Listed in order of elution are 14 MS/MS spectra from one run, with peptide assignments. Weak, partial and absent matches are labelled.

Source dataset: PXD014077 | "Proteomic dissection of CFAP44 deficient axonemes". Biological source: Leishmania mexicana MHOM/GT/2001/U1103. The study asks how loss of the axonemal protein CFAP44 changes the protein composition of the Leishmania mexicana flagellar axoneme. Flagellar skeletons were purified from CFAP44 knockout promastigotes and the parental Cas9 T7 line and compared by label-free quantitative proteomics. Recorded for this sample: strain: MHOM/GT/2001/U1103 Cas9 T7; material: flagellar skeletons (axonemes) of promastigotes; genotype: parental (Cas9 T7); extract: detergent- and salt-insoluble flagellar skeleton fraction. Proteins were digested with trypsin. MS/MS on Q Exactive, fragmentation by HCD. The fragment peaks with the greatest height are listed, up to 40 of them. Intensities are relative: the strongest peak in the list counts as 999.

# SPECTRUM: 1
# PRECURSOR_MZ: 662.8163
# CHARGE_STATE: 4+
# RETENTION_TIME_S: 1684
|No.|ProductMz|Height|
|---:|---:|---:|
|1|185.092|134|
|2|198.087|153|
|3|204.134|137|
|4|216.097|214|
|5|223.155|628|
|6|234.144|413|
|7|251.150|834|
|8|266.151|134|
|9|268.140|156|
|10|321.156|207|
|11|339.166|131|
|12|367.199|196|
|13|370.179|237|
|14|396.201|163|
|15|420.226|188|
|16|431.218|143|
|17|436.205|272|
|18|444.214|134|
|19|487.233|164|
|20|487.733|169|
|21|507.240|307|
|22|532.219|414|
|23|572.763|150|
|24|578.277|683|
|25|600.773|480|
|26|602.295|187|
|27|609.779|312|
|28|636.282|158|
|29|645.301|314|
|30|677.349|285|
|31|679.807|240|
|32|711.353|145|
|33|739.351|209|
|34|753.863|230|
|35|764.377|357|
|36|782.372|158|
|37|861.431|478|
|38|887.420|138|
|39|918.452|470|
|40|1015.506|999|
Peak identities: [(234.144, "y2"), (436.205, "y4"), (507.240, "y5"), (578.277, "y6"), (677.349, "y7"), (764.377, "y8"), (861.431, "y9"), (431.218, "y9++"), (918.452, "y10"), (1015.506, "y11"), (251.150, "b2"), (602.295, "b5"), (739.351, "b6"), (370.179, "b6++"), (487.233, "b8++"), (609.779, "b11++"), (645.301, "b12++"), (396.201, "b3-H2O"), (600.773, "b11-H2O++"), (679.807, "b13-H2O++"), (223.155, "a2"), (711.353, "a6"), (185.092, "int(PS)"), (198.087, "int(SQ-H2O)"), (216.097, "int(SQ)"), (339.166, "int(PGPS)"), (487.733, "b8++ 13C")]
Rank 1: HLYTSHFSSTGASQQPGPSVAASDSK at M+1 0.98

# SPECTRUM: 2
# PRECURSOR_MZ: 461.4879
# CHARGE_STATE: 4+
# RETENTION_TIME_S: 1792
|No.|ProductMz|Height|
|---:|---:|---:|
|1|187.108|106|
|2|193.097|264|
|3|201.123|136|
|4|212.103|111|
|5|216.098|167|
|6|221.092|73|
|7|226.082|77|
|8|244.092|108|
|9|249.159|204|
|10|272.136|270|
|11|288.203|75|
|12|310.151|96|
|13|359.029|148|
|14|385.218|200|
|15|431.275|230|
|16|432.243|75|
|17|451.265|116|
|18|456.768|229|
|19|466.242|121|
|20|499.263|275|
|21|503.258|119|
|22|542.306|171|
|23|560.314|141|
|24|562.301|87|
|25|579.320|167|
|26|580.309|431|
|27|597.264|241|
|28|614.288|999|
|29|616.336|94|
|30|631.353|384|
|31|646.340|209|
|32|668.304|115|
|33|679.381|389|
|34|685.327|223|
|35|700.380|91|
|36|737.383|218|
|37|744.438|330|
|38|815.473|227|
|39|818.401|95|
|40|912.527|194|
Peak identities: [(431.275, "y3"), (560.314, "y4"), (631.353, "y5"), (744.438, "y6"), (815.473, "y7"), (912.527, "y8"), (456.768, "y8++"), (272.136, "b2"), (385.218, "b3"), (499.263, "b4"), (614.288, "b5"), (685.327, "b6"), (542.306, "y4-H2O"), (597.264, "b5-NH3"), (668.304, "b6-NH3"), (212.103, "int(NP)")]
Rank 1: RDLNDAMNPALAEQRK at M+1 0.98

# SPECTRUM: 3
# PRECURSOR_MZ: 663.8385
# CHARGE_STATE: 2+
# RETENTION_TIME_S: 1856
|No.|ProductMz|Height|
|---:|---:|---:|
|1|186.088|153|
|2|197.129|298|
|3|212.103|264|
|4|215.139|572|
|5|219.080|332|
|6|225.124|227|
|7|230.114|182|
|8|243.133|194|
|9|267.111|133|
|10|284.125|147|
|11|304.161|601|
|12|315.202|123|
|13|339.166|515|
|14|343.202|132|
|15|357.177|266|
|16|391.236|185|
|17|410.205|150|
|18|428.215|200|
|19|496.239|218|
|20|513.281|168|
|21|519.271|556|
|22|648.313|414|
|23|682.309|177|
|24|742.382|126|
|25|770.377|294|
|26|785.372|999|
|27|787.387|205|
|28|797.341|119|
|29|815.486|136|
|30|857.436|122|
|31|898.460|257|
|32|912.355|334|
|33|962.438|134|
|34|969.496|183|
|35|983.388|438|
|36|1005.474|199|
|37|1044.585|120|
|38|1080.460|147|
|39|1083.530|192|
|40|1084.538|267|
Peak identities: [(519.271, "y5"), (648.313, "y6"), (785.372, "y7"), (898.460, "y8"), (969.496, "y9"), (1083.530, "y10"), (243.133, "b2"), (357.177, "b3"), (428.215, "b4"), (225.124, "b2-H2O"), (339.166, "b3-H2O"), (410.205, "b4-H2O"), (215.139, "a2"), (186.088, "int(NA)"), (1084.538, "y10 13C")]
Rank 1: EINAIHEGMGVR at M+1 0.99

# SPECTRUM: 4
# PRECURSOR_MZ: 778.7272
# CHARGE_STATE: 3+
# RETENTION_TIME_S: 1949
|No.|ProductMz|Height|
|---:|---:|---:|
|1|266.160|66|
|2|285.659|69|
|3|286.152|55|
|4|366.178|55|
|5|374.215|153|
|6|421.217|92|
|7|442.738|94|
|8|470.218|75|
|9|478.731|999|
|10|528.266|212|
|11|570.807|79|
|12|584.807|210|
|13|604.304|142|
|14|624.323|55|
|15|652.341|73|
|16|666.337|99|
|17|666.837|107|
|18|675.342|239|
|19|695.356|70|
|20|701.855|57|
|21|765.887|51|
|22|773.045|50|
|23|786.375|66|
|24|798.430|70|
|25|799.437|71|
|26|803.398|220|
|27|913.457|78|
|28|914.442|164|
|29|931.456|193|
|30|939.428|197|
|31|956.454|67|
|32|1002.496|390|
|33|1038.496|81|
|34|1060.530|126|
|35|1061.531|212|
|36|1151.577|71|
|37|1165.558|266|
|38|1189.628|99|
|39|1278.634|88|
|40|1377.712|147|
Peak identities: [(374.215, "y3"), (604.304, "y5"), (675.342, "y6"), (803.398, "y7"), (931.456, "y8"), (1002.496, "y9"), (1165.558, "y10"), (1278.634, "y11"), (1377.712, "y12"), (285.659, "b4++"), (421.217, "b7++"), (956.454, "b8"), (478.731, "b8++"), (528.266, "b9++"), (584.807, "b10++"), (666.337, "b11++"), (701.855, "b12++"), (765.887, "b13++"), (286.152, "y2-NH3"), (786.375, "y7-NH3"), (624.323, "b5-NH3"), (695.356, "b6-NH3"), (939.428, "b8-NH3"), (470.218, "b8-NH3++"), (1038.496, "b9-NH3"), (1151.577, "b10-NH3"), (666.837, "b11++ 13C")]
Rank 1: RRQEAAEDVLYAQQATEAQR at M+1 0.99

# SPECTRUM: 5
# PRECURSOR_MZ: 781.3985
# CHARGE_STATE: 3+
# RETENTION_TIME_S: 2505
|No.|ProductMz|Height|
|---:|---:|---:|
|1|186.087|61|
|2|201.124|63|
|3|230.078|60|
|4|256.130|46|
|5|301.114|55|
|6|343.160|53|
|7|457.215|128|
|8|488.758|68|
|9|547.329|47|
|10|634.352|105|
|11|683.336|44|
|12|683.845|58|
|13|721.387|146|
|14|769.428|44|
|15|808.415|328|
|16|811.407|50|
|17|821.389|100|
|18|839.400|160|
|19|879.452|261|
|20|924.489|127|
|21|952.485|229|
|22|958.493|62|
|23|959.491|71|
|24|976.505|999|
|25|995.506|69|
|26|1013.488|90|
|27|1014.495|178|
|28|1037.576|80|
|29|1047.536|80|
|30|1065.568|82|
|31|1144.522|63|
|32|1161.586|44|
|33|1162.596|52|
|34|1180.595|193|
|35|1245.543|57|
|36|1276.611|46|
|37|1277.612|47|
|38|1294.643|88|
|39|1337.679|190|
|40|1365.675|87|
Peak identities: [(634.352, "y6"), (721.387, "y7"), (808.415, "y8"), (879.452, "y9"), (976.505, "y10"), (488.758, "y10++"), (1047.536, "y11"), (1161.586, "y12"), (1276.611, "y13"), (186.087, "b2"), (301.114, "b3"), (457.215, "b4"), (839.400, "b8"), (952.485, "b9"), (1065.568, "b10"), (1180.595, "b11"), (1294.643, "b12"), (1365.675, "b13"), (683.336, "b13++"), (958.493, "y10-H2O"), (821.389, "b8-H2O"), (1277.612, "b12-NH3"), (811.407, "a8"), (924.489, "a9"), (1037.576, "a10"), (1337.679, "a13"), (201.124, "int(LS)"), (230.078, "int(DN)"), (256.130, "int(PAS)"), (343.160, "int(LDN)"), (959.491, "y10-H2O 13C"), (1162.596, "y12 13C")]
Rank 1: NADRPPSTLLDNAPASSSTALSR at M+1 0.99

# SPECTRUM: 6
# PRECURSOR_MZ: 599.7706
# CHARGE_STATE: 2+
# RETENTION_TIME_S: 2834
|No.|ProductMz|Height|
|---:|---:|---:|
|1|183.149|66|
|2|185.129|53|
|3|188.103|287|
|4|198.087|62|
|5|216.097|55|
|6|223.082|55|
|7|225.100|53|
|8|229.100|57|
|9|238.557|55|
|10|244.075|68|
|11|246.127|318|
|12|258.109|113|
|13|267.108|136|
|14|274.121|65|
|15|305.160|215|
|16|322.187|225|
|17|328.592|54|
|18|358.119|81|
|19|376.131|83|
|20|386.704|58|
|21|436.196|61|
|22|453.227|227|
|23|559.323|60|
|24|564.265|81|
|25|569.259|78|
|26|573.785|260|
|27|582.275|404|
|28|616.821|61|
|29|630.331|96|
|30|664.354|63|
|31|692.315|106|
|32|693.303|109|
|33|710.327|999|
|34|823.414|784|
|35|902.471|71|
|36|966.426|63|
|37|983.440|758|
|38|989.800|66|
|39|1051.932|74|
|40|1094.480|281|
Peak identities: [(322.187, "y2"), (453.227, "y3"), (582.275, "y4"), (710.327, "y5"), (823.414, "y6"), (983.440, "y7"), (216.097, "b2"), (376.131, "b3"), (305.160, "y2-NH3"), (436.196, "y3-NH3"), (564.265, "y4-H2O"), (692.315, "y5-H2O"), (693.303, "y5-NH3"), (966.426, "y7-NH3"), (198.087, "b2-H2O"), (358.119, "b3-H2O"), (188.103, "a2"), (246.127, "int(C[+57.0215]I-CO)"), (258.109, "int(QE)"), (274.121, "int(C[+57.0215]I)")]
Rank 1: NTC[+57.0215]IQEMFR 0.99

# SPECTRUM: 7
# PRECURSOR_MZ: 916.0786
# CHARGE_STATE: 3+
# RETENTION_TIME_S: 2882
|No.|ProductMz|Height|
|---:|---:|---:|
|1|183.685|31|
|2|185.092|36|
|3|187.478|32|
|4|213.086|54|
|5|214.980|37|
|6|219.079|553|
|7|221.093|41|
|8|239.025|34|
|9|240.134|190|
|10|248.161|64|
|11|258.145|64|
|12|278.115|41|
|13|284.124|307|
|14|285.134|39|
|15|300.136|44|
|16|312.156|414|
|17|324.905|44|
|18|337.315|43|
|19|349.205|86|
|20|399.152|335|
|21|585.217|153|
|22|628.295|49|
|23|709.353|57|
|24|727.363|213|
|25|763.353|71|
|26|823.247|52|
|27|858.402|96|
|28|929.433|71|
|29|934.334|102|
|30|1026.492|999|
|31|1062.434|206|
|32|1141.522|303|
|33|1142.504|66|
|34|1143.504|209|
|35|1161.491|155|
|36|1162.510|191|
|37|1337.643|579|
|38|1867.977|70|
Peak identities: [(248.161, "y2"), (349.205, "y3"), (727.363, "y6"), (858.402, "y7"), (929.433, "y8"), (1026.492, "y9"), (1141.522, "y10"), (1337.643, "y12"), (709.353, "y6-H2O"), (219.079, "a2"), (185.092, "int(DP-CO)"), (213.086, "int(DP)"), (221.093, "int(GY)"), (240.134, "int(EK-H2O)"), (258.145, "int(EK)"), (278.115, "int(YN)"), (284.124, "int(PAD)"), (300.136, "int(MPA)"), (312.156, "int(PVD)"), (399.152, "int(PADD)"), (585.217, "int(PADDGE)")]
Rank 1: DMPADDGEGYEKVPVDPAMYNTTTK at M+2 0.90

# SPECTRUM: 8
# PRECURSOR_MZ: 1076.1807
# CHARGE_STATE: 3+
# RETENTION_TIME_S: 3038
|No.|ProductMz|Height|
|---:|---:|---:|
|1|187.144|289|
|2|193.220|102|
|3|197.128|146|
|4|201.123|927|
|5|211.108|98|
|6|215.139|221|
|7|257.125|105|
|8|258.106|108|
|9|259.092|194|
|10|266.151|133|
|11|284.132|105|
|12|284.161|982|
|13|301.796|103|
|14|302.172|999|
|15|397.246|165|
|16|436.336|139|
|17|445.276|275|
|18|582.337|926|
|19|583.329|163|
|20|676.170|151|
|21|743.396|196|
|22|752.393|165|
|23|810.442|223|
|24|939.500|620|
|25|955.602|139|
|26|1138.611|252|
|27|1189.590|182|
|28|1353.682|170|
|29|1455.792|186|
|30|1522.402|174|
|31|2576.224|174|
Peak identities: [(445.276, "y4"), (582.337, "y5"), (810.442, "y7"), (939.500, "y8"), (201.123, "b2"), (302.172, "b3"), (284.161, "b3-H2O"), (397.246, "b4-H2O"), (187.144, "int(LT-CO)"), (197.128, "int(LT-H2O)"), (215.139, "int(LT)"), (258.106, "int(EQ)")]
Rank 1: SLTLSAQNDITHMNSMEGEQVELDHQGIK at M+1 0.55

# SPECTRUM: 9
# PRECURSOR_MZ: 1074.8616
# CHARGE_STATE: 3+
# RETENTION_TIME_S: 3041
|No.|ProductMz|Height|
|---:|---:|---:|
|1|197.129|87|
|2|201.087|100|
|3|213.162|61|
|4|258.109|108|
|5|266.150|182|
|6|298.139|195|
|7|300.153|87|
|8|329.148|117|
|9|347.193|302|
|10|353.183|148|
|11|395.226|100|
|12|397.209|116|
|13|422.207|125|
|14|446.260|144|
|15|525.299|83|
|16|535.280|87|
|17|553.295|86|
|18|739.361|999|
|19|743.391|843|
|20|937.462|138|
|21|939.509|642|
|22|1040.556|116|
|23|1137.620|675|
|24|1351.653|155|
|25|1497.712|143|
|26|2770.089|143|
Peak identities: [(347.193, "y3"), (446.260, "y4"), (743.391, "y7"), (939.509, "y9"), (1040.556, "y10"), (1137.620, "y11"), (258.109, "b3"), (329.148, "b4"), (197.129, "int(PV)"), (201.087, "int(AE)"), (266.150, "int(APP)"), (298.139, "int(PAE)"), (300.153, "int(LAD)"), (353.183, "int(PPAS)"), (395.226, "int(PTPV)"), (397.209, "int(LADP)"), (553.295, "int(PPASSL)")]
Rank 1: ADAAMSGTGAAAAGTAAPPASSLADPTPVPAEVAEK at M+1 0.60

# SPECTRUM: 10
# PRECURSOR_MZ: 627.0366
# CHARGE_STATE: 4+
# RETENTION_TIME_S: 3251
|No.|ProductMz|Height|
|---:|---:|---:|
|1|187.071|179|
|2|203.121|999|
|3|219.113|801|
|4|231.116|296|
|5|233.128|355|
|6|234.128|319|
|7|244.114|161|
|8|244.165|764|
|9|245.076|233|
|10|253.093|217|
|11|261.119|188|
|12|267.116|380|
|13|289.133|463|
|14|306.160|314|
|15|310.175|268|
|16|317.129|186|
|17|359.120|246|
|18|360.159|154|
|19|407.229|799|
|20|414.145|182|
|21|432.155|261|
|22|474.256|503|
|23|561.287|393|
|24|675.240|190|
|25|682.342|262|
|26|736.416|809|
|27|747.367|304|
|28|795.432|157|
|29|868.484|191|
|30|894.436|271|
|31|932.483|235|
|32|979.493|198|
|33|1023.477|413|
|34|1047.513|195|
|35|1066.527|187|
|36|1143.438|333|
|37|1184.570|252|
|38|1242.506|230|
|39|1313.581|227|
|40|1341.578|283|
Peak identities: [(310.175, "y2"), (407.229, "y3"), (682.342, "y6"), (795.432, "y7"), (932.483, "y8"), (1047.513, "y9"), (1184.570, "y10"), (675.240, "b5-NH3"), (306.160, "a2")]
Rank 1: WFDENIQNC[+57.0215]IHDHLSSTPYK at M+1 0.50; alternatively WFDENIQN[+0.9840]C[+57.0215]IHDHLSSTPYK 0.25; alternatively WFDENIQ[+0.9840]NC[+57.0215]IHDHLSSTPYK 0.10; alternatively WFDEN[+0.9840]IQNC[+57.0215]IHDHLSSTPYK 0.10
Either deamidation, or the instrument picked a heavier isotope.

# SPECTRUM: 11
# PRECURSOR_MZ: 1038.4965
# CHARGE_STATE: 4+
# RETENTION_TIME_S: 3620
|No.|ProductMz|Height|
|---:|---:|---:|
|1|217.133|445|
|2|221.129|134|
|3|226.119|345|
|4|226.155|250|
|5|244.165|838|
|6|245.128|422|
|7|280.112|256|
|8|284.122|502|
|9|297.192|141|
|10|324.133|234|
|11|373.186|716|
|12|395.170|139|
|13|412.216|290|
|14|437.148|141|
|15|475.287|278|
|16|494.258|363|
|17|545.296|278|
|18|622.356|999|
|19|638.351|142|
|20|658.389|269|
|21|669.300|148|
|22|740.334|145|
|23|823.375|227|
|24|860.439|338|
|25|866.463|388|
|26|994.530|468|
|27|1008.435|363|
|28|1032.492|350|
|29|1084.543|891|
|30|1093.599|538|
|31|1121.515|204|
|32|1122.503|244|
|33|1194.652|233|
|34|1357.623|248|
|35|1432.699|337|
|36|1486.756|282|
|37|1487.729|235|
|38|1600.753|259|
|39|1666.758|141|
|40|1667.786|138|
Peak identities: [(244.165, "y2"), (545.296, "y5"), (1084.543, "y10"), (1486.756, "y14"), (226.155, "b2"), (412.216, "b4"), (622.356, "b6"), (866.463, "b8"), (994.530, "b9"), (1093.599, "b10"), (1194.652, "b11"), (217.133, "int(PF-CO)"), (245.128, "int(PF)"), (284.122, "int(PGE)"), (373.186, "int(PFQ)"), (437.148, "int(C[+57.0215]FE)"), (494.258, "int(PGEPL)"), (669.300, "int(PAAHYE)")]
Rank 1: KPGEPLPFQVTFNDGLC[+57.0215]FEENEGGPPAHPAAHYEATPK at M+2 0.80

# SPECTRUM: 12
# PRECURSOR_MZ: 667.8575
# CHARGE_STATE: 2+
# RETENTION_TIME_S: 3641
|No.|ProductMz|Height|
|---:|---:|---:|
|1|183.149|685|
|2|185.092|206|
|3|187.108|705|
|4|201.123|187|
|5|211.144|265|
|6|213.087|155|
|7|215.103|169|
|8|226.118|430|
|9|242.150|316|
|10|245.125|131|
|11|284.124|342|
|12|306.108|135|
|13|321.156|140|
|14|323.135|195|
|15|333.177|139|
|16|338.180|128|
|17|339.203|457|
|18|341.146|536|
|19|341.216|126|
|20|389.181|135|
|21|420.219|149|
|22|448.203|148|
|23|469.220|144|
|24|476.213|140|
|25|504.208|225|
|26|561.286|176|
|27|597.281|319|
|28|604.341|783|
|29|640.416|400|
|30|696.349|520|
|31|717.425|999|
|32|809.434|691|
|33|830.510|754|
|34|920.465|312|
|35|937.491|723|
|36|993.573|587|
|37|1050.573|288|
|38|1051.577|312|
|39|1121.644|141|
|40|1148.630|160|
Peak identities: [(604.341, "y6"), (717.425, "y7"), (830.510, "y8"), (993.573, "y9"), (213.087, "b2"), (341.146, "b3"), (504.208, "b4"), (245.125, "y2-NH3"), (323.135, "b3-H2O"), (185.092, "a2"), (476.213, "a4"), (242.150, "int(IGA)"), (389.181, "int(PQY)")]
Rank 1: DPQYIIGALTSR at M+1 0.90

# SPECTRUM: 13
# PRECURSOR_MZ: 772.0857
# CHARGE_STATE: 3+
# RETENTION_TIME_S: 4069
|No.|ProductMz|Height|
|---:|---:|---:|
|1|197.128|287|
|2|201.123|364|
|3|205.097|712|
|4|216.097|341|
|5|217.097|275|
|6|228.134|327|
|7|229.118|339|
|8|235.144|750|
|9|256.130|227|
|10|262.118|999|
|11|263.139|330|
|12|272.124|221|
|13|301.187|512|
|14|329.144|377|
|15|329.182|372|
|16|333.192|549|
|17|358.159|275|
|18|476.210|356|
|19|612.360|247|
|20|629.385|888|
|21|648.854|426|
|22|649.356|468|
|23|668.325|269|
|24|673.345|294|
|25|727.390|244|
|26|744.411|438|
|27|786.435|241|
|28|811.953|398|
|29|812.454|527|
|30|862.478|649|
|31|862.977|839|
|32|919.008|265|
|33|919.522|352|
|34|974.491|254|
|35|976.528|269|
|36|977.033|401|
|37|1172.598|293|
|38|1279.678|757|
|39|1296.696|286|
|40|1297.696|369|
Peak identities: [(629.385, "y5"), (744.411, "y6"), (1296.696, "y11"), (648.854, "y11++"), (811.953, "y15++"), (862.478, "y16++"), (919.008, "y17++"), (976.528, "y18++"), (205.097, "b2"), (262.118, "b3"), (476.210, "b5"), (612.360, "y5-NH3"), (727.390, "y6-NH3"), (1279.678, "y11-NH3"), (197.128, "int(VP)"), (201.123, "int(DI-CO)"), (216.097, "int(TGG)"), (228.134, "int(GGI)"), (229.118, "int(DI)"), (272.124, "int(GVD)"), (329.144, "int(GGVD)"), (329.182, "int(ITGG)"), (668.325, "int(PVLQDD)"), (649.356, "y11++ 13C"), (812.454, "y15++ 13C"), (862.977, "y16++ 13C"), (977.033, "y18++ 13C"), (1297.696, "y11 13C")]
Rank 1: FGGVDITGGIVPVLQDDGLRQR at M+2 0.90

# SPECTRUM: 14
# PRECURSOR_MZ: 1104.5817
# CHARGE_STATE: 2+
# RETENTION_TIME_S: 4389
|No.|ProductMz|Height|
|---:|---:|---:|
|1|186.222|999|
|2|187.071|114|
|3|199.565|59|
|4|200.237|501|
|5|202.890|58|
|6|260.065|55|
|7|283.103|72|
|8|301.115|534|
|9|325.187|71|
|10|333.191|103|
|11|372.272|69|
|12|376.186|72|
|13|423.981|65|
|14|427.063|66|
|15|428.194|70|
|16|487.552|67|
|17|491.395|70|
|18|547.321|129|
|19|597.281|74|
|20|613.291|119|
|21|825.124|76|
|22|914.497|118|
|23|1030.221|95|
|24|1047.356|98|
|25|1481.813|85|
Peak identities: [(333.191, "y2"), (547.321, "y4"), (187.071, "b2"), (301.115, "b3"), (613.291, "b7"), (283.103, "b3-H2O")]
Rank 1: DANLAAGIVSGVMNTVFTIWK at M+1 0.90